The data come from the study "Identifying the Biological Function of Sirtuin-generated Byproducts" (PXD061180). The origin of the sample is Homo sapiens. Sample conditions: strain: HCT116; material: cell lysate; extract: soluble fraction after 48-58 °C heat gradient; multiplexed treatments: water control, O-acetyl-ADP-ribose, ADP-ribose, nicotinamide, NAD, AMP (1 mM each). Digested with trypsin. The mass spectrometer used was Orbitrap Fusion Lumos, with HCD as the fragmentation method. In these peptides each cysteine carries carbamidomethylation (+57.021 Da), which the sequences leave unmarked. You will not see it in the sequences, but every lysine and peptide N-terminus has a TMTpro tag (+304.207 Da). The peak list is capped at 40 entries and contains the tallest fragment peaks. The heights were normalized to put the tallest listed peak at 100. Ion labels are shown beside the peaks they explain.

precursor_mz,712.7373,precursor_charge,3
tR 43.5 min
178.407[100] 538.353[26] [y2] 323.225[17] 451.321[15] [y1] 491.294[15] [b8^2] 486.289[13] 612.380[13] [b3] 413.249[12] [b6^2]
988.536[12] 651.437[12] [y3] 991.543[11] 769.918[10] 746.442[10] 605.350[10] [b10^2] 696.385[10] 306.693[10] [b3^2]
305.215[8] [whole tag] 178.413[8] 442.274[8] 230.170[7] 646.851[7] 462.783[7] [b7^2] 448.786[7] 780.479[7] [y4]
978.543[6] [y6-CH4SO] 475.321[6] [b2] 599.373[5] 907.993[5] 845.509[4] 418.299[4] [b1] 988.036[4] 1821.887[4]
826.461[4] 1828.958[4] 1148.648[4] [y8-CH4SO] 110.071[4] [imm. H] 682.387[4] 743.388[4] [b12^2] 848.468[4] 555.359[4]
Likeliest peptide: LGHVGGVGIDM(+15.99)EISK
Est. probability: 99%
Close rivals: none
Formula: C81[13C]14H160N20[15N]4O28S | Monoisotopic mass: 2135.1906 Da | Mass error: -0.2 ppm | Explained intensity: 38% | Cleavages seen: 11 of 14 | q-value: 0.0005 | From protein: Dihydrolipoyl dehydrogenase, mitochondrial (DLD, P09622) | Location: 245-259 | Protein's organism: Homo sapiens | Specificity: one end was not made by the enzyme | Order taken from the database: V4-G6, I9-D10